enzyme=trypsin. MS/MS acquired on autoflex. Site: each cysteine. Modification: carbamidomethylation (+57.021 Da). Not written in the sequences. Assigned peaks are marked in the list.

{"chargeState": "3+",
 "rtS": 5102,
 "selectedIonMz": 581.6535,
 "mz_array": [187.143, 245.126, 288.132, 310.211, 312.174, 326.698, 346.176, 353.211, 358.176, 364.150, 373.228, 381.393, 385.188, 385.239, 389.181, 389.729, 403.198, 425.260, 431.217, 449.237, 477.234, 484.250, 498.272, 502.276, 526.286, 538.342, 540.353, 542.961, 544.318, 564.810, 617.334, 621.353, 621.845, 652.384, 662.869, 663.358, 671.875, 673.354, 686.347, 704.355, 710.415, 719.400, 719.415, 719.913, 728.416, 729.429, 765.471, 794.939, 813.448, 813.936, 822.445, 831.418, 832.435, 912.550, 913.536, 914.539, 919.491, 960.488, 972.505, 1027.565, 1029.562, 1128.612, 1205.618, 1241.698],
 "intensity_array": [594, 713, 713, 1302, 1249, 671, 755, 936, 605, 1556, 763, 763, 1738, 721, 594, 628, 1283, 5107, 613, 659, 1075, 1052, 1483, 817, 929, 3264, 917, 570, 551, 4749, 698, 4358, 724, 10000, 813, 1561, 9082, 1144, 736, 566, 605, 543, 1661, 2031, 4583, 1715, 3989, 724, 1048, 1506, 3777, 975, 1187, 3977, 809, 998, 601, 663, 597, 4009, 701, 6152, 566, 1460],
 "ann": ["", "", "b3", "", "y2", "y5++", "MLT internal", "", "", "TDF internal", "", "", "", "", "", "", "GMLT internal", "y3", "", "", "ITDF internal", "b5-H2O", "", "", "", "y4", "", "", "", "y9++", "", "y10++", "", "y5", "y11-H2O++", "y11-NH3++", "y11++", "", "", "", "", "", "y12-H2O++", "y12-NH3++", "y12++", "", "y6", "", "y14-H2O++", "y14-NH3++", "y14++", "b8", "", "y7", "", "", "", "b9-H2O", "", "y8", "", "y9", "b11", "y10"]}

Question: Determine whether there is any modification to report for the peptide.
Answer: Nope.

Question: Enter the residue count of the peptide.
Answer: Length: 15 residues.

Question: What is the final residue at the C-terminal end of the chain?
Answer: Arginine, i.e. R.

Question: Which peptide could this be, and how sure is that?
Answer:
* VGMLTITDFINILHR [0.99]

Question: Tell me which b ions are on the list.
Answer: b3, b8 and b11.

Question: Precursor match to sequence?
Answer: The error is -9.3 ppm, given a calculated m/z of 581.6589.